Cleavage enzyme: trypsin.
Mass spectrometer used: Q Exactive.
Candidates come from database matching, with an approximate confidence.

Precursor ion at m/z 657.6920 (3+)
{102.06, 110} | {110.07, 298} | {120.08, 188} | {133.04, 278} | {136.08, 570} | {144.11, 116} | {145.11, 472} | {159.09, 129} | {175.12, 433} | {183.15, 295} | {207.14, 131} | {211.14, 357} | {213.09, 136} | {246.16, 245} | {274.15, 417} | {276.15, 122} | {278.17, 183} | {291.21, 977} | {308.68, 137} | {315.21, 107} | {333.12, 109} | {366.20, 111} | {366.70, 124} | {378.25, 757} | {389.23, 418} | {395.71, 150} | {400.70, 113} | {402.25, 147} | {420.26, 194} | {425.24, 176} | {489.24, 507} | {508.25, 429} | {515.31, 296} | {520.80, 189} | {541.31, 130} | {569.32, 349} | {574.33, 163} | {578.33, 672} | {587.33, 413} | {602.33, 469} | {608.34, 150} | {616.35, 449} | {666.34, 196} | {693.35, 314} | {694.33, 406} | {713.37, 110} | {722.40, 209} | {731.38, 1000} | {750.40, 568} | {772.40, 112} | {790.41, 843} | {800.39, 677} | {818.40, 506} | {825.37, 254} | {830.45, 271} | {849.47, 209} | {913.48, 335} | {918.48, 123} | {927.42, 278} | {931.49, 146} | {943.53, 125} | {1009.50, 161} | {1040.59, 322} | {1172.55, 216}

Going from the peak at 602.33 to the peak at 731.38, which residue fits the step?
Taking the difference yields 129.05, in agreement with glutamate (E), residue mass 129.04.

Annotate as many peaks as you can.
mz,ion
731.38,b5
291.21,y1
790.41,a6
378.25,y2
800.39,b6-H2O
489.24,b3
818.40,b6
145.11,cleaved tag
602.33,b4
616.35,y4
274.15,b1
211.14,int. LP
913.48,b7-H2O
1040.59,y8
110.07,Imm-H
515.31,y3
183.15,int. LP-CO
830.45,y6
246.16,a1
849.47,y14(2+)
520.80,y8(2+)
425.24,int. PLVD
574.33,a4
931.49,b7
308.68,y4(2+)
943.53,y7
366.20,y5(2+)
102.06,Imm-E

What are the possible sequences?
(+144.10)-ETNLESLPLVDTHSK(+144.10), 0.99

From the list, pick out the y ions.
y1, y2, y3, y4, y5, y6, y7, y8 and y14.

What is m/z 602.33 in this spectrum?
The peak at m/z 602.33 comes from b4, that is, the first 4 residues (ETNL), charge 1+.